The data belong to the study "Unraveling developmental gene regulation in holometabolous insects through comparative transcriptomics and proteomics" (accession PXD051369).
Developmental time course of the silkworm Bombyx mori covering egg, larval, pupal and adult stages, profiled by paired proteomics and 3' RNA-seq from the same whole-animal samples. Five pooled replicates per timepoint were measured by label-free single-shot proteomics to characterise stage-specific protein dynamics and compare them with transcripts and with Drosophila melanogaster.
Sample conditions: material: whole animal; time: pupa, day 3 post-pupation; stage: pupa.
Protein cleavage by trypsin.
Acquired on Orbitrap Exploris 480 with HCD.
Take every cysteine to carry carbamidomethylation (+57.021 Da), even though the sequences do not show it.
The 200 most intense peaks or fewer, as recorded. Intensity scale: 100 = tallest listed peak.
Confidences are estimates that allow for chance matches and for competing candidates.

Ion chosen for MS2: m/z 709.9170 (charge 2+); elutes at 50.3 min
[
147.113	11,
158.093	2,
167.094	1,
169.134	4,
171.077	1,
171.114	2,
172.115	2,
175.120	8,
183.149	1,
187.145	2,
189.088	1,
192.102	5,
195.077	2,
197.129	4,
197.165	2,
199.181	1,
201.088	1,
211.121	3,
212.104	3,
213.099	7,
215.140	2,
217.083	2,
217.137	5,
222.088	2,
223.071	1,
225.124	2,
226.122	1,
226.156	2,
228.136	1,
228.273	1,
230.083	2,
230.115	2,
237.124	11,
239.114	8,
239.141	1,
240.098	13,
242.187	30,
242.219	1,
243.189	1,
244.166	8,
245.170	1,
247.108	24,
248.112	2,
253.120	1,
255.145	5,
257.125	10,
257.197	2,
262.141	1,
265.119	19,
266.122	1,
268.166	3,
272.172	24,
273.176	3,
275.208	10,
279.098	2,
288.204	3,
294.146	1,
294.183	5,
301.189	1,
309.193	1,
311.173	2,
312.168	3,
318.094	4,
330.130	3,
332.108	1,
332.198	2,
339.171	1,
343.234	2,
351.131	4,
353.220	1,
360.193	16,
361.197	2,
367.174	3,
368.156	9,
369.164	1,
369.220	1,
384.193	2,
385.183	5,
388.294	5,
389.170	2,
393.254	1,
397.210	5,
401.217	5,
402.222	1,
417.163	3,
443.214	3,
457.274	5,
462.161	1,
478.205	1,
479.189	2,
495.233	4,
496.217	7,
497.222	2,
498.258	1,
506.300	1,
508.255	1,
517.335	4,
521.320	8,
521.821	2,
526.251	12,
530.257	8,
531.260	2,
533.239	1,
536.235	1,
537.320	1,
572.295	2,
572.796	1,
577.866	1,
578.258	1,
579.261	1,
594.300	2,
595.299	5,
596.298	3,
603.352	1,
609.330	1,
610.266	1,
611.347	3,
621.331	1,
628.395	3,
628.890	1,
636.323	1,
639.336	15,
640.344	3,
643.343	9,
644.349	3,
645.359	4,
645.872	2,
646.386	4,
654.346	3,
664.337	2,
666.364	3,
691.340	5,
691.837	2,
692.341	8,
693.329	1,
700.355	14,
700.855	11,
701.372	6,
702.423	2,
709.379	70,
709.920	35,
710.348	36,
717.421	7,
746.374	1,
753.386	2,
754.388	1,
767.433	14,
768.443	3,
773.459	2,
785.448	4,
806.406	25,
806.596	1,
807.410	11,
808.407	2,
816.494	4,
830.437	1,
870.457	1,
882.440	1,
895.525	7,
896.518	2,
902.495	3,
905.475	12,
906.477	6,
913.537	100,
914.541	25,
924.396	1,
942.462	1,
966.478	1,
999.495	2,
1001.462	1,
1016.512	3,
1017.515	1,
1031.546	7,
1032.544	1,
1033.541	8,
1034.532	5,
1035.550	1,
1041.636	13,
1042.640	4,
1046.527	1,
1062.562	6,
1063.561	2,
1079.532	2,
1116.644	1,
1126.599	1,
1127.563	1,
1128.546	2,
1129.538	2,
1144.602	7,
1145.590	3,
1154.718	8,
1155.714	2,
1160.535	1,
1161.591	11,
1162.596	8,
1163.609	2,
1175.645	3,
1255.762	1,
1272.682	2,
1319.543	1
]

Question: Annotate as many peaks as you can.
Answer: 147.113 is y1 +K, 275.208 is y2 +K, 388.294 is y3 +L, 517.335 is y4 +E, 646.386 is y5 +E, 717.421 is y6 +A, 816.494 is y7 +V, 913.537 is y8 +P, 457.274 is y8++, 1041.636 is y9 +K, 521.320 is y9++, 1154.718 is y10 +L, 577.866 is y10++, 1255.762 is y11 +T, 628.395 is y11++, 265.119 is b2 +YT, 506.300 is b4 +LK, 603.352 is b5 +P, 702.423 is b6 +V, 773.459 is b7 +A, 902.495 is b8 +E, 1031.546 is b9 +E, 257.197 is y2-H2O, 895.525 is y8-H2O, 247.108 is b2-H2O, 360.193 is b3-H2O, 237.124 is a2, 709.920 is precursor++, 268.166 is int. PVA, 330.130 is int. AEE, 343.234 is int. TLK, 397.210 is int. PVAE, 443.214 is int. AEEL, 526.251 is int. PVAEE, 639.336 is int. PVAEEL, 248.112 is b2-H2O iso1, 266.122 is b2 iso1, 361.197 is b3-H2O iso1, 521.821 is y9++ iso1, 640.344 is int. PVAEEL iso1, 914.541 is y8 iso1, 1032.544 is b9 iso1, 1042.640 is y9 iso1, 1155.714 is y10 iso1

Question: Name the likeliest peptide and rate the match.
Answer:
#1 YTLKPVAEELKK - 0.99

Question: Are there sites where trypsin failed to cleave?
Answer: Missed after K11; count 1.

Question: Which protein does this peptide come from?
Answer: Phosphoglycerate kinase (A0A8R2AUN3), residues 74 to 85; the same sequence is also encoded elsewhere (other genes: 1).

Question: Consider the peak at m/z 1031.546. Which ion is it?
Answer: m/z 1031.546 represents b9, namely the first 9 residues (YTLKPVAEE), charge 1+.

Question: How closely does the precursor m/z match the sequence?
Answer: Calculation gives m/z 709.9163, hence an error of +1.0 ppm.